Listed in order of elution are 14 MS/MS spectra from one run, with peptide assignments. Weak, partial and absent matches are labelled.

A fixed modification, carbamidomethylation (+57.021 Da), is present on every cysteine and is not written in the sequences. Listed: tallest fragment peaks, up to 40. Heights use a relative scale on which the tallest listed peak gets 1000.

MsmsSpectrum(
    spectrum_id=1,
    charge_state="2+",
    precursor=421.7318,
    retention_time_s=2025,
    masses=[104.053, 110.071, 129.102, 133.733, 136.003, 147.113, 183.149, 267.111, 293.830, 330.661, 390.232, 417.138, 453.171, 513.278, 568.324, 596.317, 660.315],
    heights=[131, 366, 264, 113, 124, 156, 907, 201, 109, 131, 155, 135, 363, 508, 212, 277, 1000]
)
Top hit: KIADHMK, very low
Matched peaks: y1 at 147.113, y1-H2O at 129.102, Imm-M at 104.053, Imm-H at 110.071

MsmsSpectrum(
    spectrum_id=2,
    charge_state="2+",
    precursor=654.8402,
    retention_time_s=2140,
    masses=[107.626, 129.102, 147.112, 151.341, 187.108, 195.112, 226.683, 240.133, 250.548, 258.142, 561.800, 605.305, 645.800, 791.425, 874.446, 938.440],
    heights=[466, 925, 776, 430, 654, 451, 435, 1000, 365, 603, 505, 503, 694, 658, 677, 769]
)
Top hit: VSALM[Oxidation]QEHHIK, high
Modified residues: oxidation on M5
Theoretical neutral mass: 1307.6656 Da
Explained intensity: 71%
Protein: CBS domain protein (RL0067, Q1MN97)
Organism: Rhizobium johnstonii
Order not shown by the fragments: Q6-I10
Matched peaks: y1 at 147.112, y6 at 791.425, y7 at 938.440, y9++ at 561.800, y10++ at 605.305, b2 at 187.108, b3 at 258.142, y1-H2O at 129.102, y7-CH4SO at 874.446, b3-H2O at 240.133

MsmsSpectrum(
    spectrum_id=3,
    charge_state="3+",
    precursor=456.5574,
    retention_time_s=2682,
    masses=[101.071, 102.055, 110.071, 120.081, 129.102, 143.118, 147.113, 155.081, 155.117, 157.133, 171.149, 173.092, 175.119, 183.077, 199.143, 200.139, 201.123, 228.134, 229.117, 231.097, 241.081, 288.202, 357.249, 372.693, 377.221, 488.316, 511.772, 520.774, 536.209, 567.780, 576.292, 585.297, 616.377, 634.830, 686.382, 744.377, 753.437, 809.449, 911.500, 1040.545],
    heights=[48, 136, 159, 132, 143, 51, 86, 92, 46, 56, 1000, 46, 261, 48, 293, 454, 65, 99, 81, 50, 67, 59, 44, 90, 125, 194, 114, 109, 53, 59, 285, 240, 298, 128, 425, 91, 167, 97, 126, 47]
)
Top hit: unidentified

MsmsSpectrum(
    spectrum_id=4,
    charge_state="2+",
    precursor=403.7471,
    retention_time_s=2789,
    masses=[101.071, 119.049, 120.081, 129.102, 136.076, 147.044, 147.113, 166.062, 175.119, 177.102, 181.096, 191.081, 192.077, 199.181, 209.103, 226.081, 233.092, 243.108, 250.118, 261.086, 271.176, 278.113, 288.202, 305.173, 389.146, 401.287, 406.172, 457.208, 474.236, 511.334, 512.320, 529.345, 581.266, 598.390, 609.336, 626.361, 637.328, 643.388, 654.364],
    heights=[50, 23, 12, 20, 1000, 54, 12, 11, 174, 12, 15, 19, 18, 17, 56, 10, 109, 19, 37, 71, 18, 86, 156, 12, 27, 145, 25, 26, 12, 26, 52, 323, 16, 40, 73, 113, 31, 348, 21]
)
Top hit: GYGKLLR, very low
Matched peaks: y1 at 175.119, y2 at 288.202, y3 at 401.287, b3 at 278.113, y2-NH3 at 271.176, a3 at 250.118, Imm-Y at 136.076

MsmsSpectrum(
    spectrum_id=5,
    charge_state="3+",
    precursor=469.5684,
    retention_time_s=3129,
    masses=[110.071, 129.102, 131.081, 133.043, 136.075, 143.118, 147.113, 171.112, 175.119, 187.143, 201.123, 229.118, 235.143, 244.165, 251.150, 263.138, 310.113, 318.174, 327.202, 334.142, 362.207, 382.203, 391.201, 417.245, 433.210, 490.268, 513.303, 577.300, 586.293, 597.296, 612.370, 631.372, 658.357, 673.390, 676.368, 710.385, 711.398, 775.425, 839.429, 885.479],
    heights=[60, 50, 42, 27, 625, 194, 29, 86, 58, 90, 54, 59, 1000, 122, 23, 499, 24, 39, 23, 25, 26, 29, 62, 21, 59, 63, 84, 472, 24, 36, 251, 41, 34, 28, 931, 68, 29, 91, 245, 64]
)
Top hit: unidentified

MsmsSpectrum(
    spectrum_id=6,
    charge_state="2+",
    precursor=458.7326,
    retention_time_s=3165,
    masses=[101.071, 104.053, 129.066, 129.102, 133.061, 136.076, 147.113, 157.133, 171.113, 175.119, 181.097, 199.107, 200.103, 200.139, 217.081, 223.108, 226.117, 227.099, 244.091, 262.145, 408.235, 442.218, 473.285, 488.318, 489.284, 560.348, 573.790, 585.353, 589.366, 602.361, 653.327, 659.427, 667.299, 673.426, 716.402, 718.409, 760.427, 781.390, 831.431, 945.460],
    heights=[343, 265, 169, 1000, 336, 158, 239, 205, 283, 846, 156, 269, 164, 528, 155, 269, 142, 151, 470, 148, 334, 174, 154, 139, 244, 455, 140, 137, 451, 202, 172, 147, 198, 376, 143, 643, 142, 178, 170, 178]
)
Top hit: unassigned

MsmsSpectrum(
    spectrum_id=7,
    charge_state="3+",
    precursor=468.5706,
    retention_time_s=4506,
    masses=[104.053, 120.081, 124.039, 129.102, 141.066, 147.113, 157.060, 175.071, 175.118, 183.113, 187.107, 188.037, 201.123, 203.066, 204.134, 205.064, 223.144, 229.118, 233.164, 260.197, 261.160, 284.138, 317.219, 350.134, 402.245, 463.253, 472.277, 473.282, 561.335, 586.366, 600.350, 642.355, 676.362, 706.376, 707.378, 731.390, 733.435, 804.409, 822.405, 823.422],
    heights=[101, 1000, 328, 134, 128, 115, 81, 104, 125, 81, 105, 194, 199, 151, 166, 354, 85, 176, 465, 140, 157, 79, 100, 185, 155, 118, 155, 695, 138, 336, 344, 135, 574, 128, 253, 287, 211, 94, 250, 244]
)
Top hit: AHMM[Oxidation]LDLITASGK, very low; else AHM[Oxidation]MLDLITASGK, very low; else DLALEMANRGEGK, very low
Matched peaks, assuming the first: y1 at 147.113, y2 at 204.134, y5 at 463.253, y1-H2O at 129.102, y2-NH3 at 187.107, Imm-M at 104.053
Probably co-isolated: SDFLALNR (2+), giving y1 at 175.118, b2 at 203.066, b3 at 350.134, y3 at 402.245, y4 at 473.282, y5 at 586.366, y6 at 733.435

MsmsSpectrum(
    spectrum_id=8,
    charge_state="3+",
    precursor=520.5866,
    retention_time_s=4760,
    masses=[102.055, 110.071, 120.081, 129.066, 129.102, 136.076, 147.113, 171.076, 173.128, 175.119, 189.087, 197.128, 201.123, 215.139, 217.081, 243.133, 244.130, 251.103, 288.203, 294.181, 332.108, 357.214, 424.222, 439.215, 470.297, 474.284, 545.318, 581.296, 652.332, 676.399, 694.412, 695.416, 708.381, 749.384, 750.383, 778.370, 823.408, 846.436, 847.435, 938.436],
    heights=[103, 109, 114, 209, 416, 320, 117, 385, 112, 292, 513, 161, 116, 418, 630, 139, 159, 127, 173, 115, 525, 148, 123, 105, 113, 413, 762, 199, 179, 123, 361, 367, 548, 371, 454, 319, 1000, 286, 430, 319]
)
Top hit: LSAMELHPEDYVR, low
Matched peaks: y1 at 175.119, y6 at 778.370, b2 at 201.123, a2 at 173.128, Imm-E at 102.055, Imm-H at 110.071, Imm-Y at 136.076
Probably co-isolated: TDDYAWLR (2+), giving b2 at 217.081, y2 at 288.203, b3 at 332.108, y3 at 474.284, y4 at 545.318, y5 at 708.381, y6 at 823.408, y7 at 938.436

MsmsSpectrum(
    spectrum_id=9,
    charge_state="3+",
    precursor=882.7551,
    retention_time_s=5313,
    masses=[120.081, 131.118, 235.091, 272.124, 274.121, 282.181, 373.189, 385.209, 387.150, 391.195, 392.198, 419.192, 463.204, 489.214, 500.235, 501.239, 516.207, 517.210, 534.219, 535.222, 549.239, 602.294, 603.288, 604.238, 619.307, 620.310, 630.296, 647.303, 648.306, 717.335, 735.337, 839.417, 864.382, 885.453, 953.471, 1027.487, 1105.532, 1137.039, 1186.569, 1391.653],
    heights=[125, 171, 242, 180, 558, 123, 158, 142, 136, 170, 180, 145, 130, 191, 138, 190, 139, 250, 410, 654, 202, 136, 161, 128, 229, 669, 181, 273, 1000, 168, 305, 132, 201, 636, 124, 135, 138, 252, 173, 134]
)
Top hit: no peptide assigned

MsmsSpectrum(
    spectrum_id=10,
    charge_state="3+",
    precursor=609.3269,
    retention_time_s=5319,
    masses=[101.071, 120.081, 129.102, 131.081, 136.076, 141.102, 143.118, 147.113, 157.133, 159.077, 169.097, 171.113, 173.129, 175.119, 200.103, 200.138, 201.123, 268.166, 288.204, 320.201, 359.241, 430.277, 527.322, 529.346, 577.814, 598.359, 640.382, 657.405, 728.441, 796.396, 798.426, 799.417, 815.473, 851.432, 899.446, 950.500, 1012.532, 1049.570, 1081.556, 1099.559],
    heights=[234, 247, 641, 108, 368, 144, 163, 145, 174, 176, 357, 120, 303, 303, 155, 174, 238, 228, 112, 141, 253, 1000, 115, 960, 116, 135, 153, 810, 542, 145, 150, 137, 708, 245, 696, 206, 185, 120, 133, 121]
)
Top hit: no confident match

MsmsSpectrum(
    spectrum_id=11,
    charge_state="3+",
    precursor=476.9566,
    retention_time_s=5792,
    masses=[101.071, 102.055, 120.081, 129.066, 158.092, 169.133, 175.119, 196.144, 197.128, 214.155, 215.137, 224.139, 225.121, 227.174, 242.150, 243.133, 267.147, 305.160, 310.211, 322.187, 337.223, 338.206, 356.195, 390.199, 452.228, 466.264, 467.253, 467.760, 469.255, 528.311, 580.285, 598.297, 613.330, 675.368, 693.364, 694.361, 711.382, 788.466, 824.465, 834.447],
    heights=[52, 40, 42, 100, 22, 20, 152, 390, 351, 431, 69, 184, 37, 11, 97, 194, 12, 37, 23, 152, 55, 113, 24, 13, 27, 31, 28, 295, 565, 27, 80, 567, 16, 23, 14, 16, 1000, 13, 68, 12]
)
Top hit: unidentified

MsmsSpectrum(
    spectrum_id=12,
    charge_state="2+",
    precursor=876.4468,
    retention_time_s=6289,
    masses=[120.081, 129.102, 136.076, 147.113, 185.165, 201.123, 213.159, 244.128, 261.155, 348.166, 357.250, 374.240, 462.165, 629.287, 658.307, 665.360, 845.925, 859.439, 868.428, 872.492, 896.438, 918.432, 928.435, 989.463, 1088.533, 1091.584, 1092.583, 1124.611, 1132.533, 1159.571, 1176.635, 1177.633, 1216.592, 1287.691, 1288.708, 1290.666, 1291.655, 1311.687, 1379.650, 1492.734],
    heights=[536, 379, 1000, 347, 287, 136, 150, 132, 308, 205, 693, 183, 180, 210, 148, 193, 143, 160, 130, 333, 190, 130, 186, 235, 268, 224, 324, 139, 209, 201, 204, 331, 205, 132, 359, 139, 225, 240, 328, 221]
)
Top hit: no reliable match
Part of the spectrum fits: LREDDFAAAVAGYLNK (2+), giving y1 at 147.113, y2 at 261.155, y3 at 374.240, b5 at 629.287, y6 at 665.360, b8 at 918.432, b9 at 989.463, b10 at 1088.533, y11 at 1124.611, b11 at 1159.571, b12 at 1216.592, b13 at 1379.650, b14 at 1492.734

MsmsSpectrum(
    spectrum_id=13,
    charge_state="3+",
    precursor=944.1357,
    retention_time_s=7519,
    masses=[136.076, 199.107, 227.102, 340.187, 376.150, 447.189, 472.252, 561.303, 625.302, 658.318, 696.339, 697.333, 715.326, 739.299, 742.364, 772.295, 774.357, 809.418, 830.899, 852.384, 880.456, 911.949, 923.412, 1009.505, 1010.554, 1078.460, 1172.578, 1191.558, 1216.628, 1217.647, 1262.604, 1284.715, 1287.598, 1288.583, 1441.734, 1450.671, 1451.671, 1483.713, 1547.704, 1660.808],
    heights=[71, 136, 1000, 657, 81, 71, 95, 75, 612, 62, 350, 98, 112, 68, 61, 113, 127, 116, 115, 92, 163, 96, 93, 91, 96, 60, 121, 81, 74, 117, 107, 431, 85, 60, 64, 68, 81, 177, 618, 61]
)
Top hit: MADGGPDQPFTTQTVPTLEQVLETVR, low
Matched peaks: y11 at 1284.715, b8 at 772.295

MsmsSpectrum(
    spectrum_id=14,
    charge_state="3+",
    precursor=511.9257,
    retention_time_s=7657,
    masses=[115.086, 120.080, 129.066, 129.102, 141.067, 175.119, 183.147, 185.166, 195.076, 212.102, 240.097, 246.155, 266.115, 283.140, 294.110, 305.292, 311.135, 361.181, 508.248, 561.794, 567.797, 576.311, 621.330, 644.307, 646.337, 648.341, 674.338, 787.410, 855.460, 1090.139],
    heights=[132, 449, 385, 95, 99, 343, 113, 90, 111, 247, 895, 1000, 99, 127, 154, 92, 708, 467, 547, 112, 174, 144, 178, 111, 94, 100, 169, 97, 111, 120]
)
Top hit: unidentified

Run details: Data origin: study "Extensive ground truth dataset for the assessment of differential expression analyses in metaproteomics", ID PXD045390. Peptides were generated by digestion with trypsin. Fragment spectra were generated by HCD and measured on Orbitrap Exploris 480.